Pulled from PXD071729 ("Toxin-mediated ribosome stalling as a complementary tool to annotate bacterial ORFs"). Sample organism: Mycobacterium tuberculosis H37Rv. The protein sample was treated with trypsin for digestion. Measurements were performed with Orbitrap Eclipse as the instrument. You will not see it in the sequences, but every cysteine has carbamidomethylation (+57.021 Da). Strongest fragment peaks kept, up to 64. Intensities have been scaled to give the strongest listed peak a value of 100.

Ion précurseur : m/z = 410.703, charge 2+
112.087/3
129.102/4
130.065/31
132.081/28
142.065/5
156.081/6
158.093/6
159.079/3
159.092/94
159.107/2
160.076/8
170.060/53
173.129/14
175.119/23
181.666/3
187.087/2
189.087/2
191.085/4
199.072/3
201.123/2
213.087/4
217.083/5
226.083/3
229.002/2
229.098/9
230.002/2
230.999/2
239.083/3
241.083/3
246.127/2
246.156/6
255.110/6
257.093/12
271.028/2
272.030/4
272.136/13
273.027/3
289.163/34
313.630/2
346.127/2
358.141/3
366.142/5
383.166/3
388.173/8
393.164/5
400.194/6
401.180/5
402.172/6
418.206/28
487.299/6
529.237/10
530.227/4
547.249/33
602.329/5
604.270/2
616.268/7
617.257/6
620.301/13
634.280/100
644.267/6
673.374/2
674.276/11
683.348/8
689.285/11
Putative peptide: M(+15.99)ADLQAR
Estimated confidence: 90%
Theoretical neutral mass: 819.3909 Da
Explained intensity: 7%
Cleavages seen: 4 of 6
Order not shown by the fragments: M1-A2, L4-Q5
What each peak is:
y1 +R 175.12
y2 +A 246.16
y4 +LQ 487.30
y5 +D 602.33
y1-NH3 158.09
a2 191.09
Imm-R-NH3 112.09